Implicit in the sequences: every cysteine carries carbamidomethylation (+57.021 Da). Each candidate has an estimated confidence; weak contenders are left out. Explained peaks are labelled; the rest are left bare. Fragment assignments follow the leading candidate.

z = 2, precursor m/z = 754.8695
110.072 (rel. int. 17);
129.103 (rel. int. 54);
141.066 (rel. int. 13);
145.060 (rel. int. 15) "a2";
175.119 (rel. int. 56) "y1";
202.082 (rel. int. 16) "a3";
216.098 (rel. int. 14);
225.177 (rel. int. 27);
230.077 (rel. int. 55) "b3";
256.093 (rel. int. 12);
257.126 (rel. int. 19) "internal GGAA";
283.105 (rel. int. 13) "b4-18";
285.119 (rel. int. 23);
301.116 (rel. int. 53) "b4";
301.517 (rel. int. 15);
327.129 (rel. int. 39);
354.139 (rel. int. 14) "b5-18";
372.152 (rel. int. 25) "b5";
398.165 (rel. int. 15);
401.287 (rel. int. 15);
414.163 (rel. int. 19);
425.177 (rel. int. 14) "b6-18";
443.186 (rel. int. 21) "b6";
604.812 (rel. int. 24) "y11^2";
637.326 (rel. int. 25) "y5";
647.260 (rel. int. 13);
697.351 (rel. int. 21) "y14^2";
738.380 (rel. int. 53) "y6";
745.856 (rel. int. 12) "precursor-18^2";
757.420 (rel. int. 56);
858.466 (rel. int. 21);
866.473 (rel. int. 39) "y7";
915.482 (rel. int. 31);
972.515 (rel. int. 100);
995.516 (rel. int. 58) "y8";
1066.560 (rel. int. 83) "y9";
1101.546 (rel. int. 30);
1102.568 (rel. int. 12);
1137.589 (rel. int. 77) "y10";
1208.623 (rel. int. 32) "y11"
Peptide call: DGGAAAAEKTAYVER
Confidence: almost certain, 99%
Monoisotopic mass: 1507.7267 Da
Error: -1.5 ppm
Share of listed intensity explained: 58%
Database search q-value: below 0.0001
From protein: Small ribosomal subunit protein uS5 (rpsE, A0ABY6IA55)
Location: 23-37
Taxon: Streptomyces peucetius

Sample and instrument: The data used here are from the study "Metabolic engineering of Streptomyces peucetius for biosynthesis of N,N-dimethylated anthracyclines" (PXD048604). This sample is of Streptomyces peucetius subsp. caesius origin. Proteins were subjected to digestion with trypsin. The instrument was Q Exactive HF, and the fragmentation method was HCD.